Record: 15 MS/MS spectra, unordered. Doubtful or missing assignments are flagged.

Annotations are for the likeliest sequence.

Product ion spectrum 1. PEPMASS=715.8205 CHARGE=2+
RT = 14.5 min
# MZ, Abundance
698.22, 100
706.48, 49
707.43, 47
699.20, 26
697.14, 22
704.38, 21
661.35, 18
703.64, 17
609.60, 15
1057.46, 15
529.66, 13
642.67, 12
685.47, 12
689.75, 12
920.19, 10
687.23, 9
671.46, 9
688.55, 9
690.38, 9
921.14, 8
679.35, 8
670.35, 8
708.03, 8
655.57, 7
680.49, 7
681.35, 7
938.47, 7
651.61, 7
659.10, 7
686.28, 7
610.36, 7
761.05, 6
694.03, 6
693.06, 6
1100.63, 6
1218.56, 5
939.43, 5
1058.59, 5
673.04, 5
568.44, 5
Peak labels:
m/z 529.66: y(10)²⁺
m/z 568.44: b(5)
m/z 609.60: y(11)²⁺
m/z 661.35: y(6)
m/z 706.48: precursor-H2O²⁺
m/z 920.19: y(9)
m/z 938.47: b(9)-H2O
m/z 1057.46: y(10)
m/z 1058.59: y(10) isotope
Top candidate: NVC(cam)HGSDSVE(me)NAK
Chance of being right: 85%
Alternative assignments: none of these, 15%
Error: +0.6 ppm

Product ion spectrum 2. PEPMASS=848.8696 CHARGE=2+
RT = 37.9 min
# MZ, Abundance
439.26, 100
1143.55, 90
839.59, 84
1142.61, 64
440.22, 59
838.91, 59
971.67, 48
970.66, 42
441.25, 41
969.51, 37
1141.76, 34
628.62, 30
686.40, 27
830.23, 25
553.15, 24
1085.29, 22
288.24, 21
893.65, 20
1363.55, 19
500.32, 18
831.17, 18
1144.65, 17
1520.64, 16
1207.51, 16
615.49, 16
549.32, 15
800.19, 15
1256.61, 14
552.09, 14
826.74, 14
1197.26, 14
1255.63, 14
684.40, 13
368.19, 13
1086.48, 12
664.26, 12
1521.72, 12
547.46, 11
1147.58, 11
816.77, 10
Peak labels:
m/z 288.24: y(2)
m/z 500.32: y(4)
m/z 547.46: b(5)
m/z 615.49: y(5)
m/z 839.59: precursor-H2O²⁺
m/z 1207.51: y(11)
m/z 1363.55: y(13)
Top candidate: WM(ox)GVGYAAN(deam)DDPDIR
Chance of being right: 20%
Alternative assignments: W(ox)MGVGYAAN(deam)DDPDIR, 5%; none of these, 75%
Positional isomers that this scan does not fully resolve.

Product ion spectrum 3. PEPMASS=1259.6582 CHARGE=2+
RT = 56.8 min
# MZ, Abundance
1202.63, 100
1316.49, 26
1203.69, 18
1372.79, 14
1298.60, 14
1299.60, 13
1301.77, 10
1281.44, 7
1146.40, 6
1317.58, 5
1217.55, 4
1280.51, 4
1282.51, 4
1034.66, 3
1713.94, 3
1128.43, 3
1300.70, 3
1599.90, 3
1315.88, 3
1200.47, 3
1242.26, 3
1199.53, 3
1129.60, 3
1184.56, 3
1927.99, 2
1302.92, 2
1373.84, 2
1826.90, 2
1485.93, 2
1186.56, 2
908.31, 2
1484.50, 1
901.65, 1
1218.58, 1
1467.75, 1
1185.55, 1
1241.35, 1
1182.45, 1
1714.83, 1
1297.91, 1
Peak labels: no ion series assigned
Top candidate: unassigned

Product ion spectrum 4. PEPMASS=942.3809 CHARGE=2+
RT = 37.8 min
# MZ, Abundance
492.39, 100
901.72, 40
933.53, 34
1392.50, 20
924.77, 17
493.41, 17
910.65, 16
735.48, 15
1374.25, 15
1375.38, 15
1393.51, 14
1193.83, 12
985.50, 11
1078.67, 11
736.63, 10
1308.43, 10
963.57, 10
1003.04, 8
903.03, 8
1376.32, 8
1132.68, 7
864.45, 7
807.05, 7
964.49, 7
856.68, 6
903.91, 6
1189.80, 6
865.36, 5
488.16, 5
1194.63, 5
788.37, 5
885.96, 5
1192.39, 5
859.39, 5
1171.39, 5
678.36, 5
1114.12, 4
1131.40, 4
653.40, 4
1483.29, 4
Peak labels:
m/z 488.16: b(5)-NH3
m/z 492.39: y(4)
m/z 493.41: y(4) isotope
m/z 678.36: y(5)
m/z 735.48: y(6)
m/z 788.37: b(8)-H2O
m/z 864.45: y(7)
m/z 933.53: precursor-H2O²⁺
m/z 963.57: y(8)
m/z 964.49: y(8) isotope
m/z 1078.67: y(9)
m/z 1131.40: b(11)-H2O
m/z 1193.83: y(10)
m/z 1194.63: y(10) isotope
m/z 1308.43: y(11)
m/z 1392.50: b(13)
m/z 1393.51: b(13) isotope
Top candidate: QGGDM(ox)ADN(deam)DVEGWPGYR
Chance of being right: 90%
Alternative assignments: nothing close
Error: +2.4 ppm

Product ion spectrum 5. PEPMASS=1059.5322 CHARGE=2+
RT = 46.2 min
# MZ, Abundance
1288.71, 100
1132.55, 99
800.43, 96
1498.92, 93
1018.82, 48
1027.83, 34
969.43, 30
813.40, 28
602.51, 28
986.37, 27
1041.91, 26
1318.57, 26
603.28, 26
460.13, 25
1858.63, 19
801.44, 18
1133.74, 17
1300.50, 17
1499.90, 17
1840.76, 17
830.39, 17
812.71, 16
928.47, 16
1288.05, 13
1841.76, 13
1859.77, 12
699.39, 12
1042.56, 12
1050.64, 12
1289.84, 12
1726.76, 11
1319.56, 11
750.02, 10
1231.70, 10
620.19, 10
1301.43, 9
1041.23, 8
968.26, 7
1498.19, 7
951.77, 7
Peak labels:
m/z 460.13: b(5)-NH3
m/z 602.51: y(5)
m/z 620.19: b(6)
m/z 699.39: b(7)-H2O
m/z 750.02: y(14)²⁺
m/z 800.43: y(7)
m/z 801.44: y(7) isotope
m/z 813.40: b(8)-NH3
m/z 830.39: b(8)
m/z 928.47: y(8)
m/z 951.77: y(18)²⁺
m/z 968.26: b(10)-H2O
m/z 969.43: b(10)-NH3
m/z 986.37: b(10)
m/z 1050.64: precursor-H2O²⁺
m/z 1132.55: y(10)
m/z 1133.74: y(10) isotope
m/z 1231.70: y(11)
m/z 1288.71: y(12)
m/z 1289.84: y(12) isotope
m/z 1300.50: b(13)-H2O
m/z 1301.43: b(13)-H2O isotope
m/z 1318.57: b(13)
m/z 1319.56: b(13) isotope
m/z 1498.92: y(14)
m/z 1499.90: y(14) isotope
m/z 1726.76: b(17)-NH3
m/z 1840.76: b(18)-H2O
Top candidate: QSM(ox)GGE(me)PIGVGFQPTNIDIK
Chance of being right: 40%
Alternative assignments: none of these, 60%

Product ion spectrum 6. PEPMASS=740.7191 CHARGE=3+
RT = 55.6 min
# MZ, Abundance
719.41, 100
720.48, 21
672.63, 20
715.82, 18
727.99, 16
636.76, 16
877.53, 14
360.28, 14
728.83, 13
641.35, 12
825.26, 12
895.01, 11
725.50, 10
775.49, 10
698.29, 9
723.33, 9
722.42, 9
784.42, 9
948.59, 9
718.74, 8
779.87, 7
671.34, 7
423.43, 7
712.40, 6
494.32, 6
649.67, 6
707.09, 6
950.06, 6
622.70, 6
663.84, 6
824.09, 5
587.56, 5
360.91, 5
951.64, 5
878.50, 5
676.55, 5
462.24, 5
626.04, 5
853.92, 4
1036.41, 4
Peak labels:
m/z 360.28: y(7)²⁺
m/z 494.32: y(4)
m/z 636.76: b(12)²⁺
m/z 671.34: b(7)
m/z 672.63: b(13)²⁺
m/z 707.09: b(14)-H2O²⁺
m/z 715.82: b(14)²⁺
m/z 719.41: y(7)
m/z 720.48: y(7) isotope
m/z 775.49: y(15)²⁺
m/z 784.42: b(8)
m/z 825.26: y(16)²⁺
m/z 877.53: y(9)
m/z 878.50: y(9) isotope
m/z 948.59: y(10)
m/z 950.06: b(20)²⁺
m/z 951.64: y(19)-H2O²⁺
Top candidate: SVNN(deam)GVVINFNLASAPGAATFR
Chance of being right: 70%
Alternative assignments: SVN(deam)NGVVINFNLASAPGAATFR, 15%; none of these, 15%
Positional isomers that this scan does not fully resolve.

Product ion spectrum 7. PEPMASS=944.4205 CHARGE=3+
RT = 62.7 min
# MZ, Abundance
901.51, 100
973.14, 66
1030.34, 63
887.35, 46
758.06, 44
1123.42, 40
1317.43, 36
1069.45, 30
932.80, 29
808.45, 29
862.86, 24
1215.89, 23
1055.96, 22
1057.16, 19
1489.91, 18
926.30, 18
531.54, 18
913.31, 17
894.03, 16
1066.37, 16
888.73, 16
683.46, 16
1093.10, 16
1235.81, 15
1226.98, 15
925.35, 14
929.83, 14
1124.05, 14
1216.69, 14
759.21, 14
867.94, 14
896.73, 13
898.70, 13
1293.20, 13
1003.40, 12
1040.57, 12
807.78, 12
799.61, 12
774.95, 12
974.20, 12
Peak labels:
m/z 758.06: y(14)²⁺
m/z 808.45: y(15)²⁺
m/z 887.35: y(7) or b(7)
m/z 901.51: y(16)²⁺
m/z 973.14: y(17)²⁺ or b(17)²⁺
m/z 1030.34: b(8)
m/z 1066.37: y(18)²⁺
m/z 1123.42: y(19)²⁺
m/z 1293.20: y(22)-H2O²⁺
m/z 1317.43: b(10)
Top candidate: DLDEIDWE(me)WTGGDNANVQTNYFSK
Chance of being right: 25%
Alternative assignments: DLDEID(me)WEWTGGDNANVQTNYFSK, 5%; DLDE(me)IDWEWTGGDNANVQTNYFSK, 5%; none of these, 65%
Positional isomers that this scan does not fully resolve.

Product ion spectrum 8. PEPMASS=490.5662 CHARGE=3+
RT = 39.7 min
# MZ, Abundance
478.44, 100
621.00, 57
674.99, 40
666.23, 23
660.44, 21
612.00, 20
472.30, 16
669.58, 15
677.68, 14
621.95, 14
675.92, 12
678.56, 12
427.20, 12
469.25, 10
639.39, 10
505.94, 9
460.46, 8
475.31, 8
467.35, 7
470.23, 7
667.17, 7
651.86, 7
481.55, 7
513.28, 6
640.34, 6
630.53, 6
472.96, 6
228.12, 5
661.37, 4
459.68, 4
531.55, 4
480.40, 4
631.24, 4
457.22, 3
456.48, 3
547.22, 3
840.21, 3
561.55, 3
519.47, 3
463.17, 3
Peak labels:
m/z 228.12: y(2)-H2O
m/z 460.46: y(4)
m/z 505.94: b(9)²⁺
m/z 513.28: y(5)-H2O
m/z 630.53: y(6)
m/z 639.39: b(12)-H2O²⁺
m/z 840.21: b(7)
Top candidate: GDWC(cam)GTYVATIAR
Chance of being right: 75%
Alternative assignments: none of these, 25%

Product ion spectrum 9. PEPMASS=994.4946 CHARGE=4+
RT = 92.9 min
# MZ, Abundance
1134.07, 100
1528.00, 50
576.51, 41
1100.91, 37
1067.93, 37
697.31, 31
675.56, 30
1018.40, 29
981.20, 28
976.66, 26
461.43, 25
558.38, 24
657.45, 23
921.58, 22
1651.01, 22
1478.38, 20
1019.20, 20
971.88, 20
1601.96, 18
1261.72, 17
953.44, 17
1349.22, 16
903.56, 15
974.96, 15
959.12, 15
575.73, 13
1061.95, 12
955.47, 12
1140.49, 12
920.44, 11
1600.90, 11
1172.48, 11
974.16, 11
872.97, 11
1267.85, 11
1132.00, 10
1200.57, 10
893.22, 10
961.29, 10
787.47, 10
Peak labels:
m/z 461.43: y(4)
m/z 558.38: y(5)-H2O
m/z 576.51: y(5)
m/z 657.45: y(6)-H2O
m/z 675.56: y(6)
m/z 697.31: b(6)
m/z 903.56: y(8)-H2O
m/z 921.58: y(8)
m/z 1018.40: b(19)²⁺
m/z 1100.91: y(22)²⁺
m/z 1132.00: b(22)-H2O²⁺
m/z 1261.72: y(12)-H2O
m/z 1478.38: b(29)²⁺
m/z 1528.00: b(30)²⁺
m/z 1600.90: b(14)-NH3
m/z 1651.01: b(32)²⁺
Top candidate: LKNDILPLEYPYGTASTTGGSTSTVEGSDVFVVN(deam)GQTR
Chance of being right: 80%
Alternative assignments: LKNDILPLEYPYGTASTTGGSTSTVEGSDVFVVNGQ(deam)TR, 5%; none of these, 15%
Positional isomers that this scan does not fully resolve.

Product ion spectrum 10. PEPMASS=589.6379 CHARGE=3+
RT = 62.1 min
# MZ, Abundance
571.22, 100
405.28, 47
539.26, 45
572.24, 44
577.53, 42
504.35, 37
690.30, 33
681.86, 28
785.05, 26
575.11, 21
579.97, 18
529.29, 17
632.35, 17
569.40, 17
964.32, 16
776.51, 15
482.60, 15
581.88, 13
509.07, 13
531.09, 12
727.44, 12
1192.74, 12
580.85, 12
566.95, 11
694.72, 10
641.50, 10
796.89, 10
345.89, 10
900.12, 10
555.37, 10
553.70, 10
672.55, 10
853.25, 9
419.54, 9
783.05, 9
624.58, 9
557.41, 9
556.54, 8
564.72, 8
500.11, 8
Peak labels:
m/z 345.89: y(6)²⁺
m/z 405.28: y(3)
m/z 504.35: y(4)
m/z 529.29: a(6)
m/z 539.26: b(10)²⁺
m/z 557.41: b(6)
m/z 575.11: y(5)
m/z 632.35: b(12)²⁺ or y(11)-H2O²⁺
m/z 641.50: y(11)²⁺
m/z 681.86: b(13)²⁺
m/z 690.30: y(6)
m/z 727.44: y(13)²⁺
m/z 785.05: y(14)²⁺
m/z 796.89: b(15)²⁺
m/z 964.32: b(9)
m/z 1192.74: b(11)
Top candidate: VVDTAAFM(ox)LIDAVE(me)SR
Chance of being right: 90%
Alternative assignments: nothing close
Error: -0.1 ppm

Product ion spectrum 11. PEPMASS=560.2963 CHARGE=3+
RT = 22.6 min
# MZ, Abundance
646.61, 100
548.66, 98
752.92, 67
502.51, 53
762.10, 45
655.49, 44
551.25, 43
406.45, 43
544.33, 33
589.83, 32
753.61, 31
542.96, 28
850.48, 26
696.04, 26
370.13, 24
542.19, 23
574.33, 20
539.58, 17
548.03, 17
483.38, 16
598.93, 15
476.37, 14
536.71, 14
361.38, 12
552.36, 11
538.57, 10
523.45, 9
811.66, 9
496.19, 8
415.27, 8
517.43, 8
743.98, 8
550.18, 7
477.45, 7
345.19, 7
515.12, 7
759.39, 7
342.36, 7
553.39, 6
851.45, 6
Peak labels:
m/z 345.19: y(3)
m/z 361.38: b(7)²⁺
m/z 370.13: b(4)
m/z 415.27: y(9)²⁺
m/z 483.38: b(5)
m/z 517.43: y(5)
m/z 544.33: b(11)-H2O²⁺
m/z 548.66: y(11)²⁺
m/z 574.33: y(6)
m/z 598.93: y(12)²⁺
m/z 655.49: y(13)²⁺
m/z 696.04: y(14)-H2O²⁺
m/z 762.10: y(15)²⁺
m/z 811.66: y(16)²⁺
m/z 850.48: b(8)
m/z 851.45: b(8) isotope
Top candidate: GVNVITHQ(deam)PGTGATPTK
Chance of being right: 95%
Alternative assignments: nothing close
Error: -0.9 ppm

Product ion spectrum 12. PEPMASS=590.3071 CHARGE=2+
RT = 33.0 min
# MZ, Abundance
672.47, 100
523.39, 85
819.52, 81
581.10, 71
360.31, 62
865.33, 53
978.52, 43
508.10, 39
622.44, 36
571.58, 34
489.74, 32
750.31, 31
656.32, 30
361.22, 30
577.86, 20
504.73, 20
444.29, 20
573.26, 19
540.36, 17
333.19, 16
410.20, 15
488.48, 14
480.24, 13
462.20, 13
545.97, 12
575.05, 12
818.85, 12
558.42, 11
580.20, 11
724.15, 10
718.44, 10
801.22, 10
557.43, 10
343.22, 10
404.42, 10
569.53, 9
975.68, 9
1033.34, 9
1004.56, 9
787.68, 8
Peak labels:
m/z 333.19: a(4)
m/z 343.22: b(4)-H2O or y(3)-H2O
m/z 361.22: b(4) or y(3)
m/z 444.29: y(4)-H2O
m/z 462.20: y(4)
m/z 488.48: y(9)²⁺
m/z 557.43: y(5)-H2O
m/z 558.42: y(5)-NH3
m/z 581.10: precursor-H2O²⁺
m/z 672.47: y(6)
m/z 718.44: b(7)
m/z 819.52: y(7)
m/z 975.68: y(9)
Top candidate: FGGVM(ox)PLTE(me)AK
Chance of being right: 85%
Alternative assignments: none of these, 15%
Error: -0.8 ppm

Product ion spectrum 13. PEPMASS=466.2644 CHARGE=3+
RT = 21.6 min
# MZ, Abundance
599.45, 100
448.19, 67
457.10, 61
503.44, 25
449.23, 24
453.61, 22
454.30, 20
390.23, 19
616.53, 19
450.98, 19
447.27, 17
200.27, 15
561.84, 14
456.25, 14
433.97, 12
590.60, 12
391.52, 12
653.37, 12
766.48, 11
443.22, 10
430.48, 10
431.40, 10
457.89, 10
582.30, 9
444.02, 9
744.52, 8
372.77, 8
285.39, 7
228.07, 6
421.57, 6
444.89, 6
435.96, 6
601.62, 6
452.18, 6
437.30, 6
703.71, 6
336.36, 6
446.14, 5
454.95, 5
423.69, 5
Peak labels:
m/z 200.27: b(2)
m/z 372.77: y(6)²⁺
m/z 390.23: y(3)
m/z 391.52: b(8)²⁺
m/z 448.19: b(9)²⁺
m/z 503.44: y(4)
m/z 561.84: b(11)²⁺
m/z 582.30: b(6)
m/z 590.60: y(11)-H2O²⁺
m/z 599.45: y(11)²⁺
m/z 616.53: y(5)
m/z 653.37: b(7)
m/z 744.52: y(6)
Top candidate: AKPPSTAQIIDQK
Chance of being right: 99%
Alternative assignments: nothing close
Error: -0.6 ppm
Termini: one end was not made by the enzyme

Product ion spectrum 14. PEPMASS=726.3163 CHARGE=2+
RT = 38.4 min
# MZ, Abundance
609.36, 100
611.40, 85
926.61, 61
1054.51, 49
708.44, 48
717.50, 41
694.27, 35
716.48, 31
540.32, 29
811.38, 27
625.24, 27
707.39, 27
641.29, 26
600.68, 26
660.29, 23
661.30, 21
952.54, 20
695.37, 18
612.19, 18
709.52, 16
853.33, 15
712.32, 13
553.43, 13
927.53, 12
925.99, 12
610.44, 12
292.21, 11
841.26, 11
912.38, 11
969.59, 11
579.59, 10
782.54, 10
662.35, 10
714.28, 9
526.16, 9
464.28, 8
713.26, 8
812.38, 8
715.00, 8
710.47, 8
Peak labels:
m/z 526.16: b(4)
m/z 540.32: y(3)
m/z 609.36: y(9)²⁺
m/z 611.40: y(4)
m/z 641.29: b(5)
m/z 707.39: y(5)-NH3
m/z 717.50: precursor-H2O²⁺
m/z 811.38: y(6)
m/z 812.38: y(6) isotope
m/z 841.26: b(7)
m/z 912.38: b(8)
m/z 926.61: y(7)
m/z 927.53: y(7) isotope
m/z 1054.51: y(8)
Top candidate: YAYQDSLAM(ox)W(diox)R
Chance of being right: 90%
Alternative assignments: nothing close
Error: -0.5 ppm

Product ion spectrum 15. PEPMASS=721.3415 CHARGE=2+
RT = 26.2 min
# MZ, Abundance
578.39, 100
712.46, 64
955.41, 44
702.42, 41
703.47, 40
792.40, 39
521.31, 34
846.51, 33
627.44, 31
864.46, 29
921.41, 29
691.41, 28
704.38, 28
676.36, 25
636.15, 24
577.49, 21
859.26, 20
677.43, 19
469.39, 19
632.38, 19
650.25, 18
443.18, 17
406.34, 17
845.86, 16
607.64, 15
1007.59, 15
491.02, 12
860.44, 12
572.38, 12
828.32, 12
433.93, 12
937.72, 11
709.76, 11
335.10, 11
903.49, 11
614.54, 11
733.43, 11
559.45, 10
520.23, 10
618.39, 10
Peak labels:
m/z 335.10: y(2)
m/z 406.34: y(3)
m/z 469.39: b(6)-H2O or y(8)-H2O²⁺
m/z 521.31: y(4)
m/z 578.39: y(5)
m/z 632.38: b(7)-H2O
m/z 650.25: b(7)
m/z 691.41: y(6)
m/z 712.46: precursor-H2O²⁺
m/z 733.43: b(8)-H2O
m/z 792.40: y(7)
m/z 846.51: b(9)-H2O
m/z 864.46: b(9)
m/z 903.49: b(10)-H2O
m/z 921.41: b(10)
m/z 955.41: y(8)
Top candidate: AVSGTAYTIGN(deam)AC(cam)R
Chance of being right: 95%
Alternative assignments: nothing close
Error: +1.2 ppm

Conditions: Species: Verticillium longisporum. Sample details: strain: Vl43; material: culture supernatant (exoproteome); medium: simulated xylem medium; time: 4 days in test medium after 4 days pre-culture. The peptides come from proteins digested with trypsin. Mass spectrometer LTQ Orbitrap Velos, fragmentation CID. Fragment tolerance: 0.5 m/z.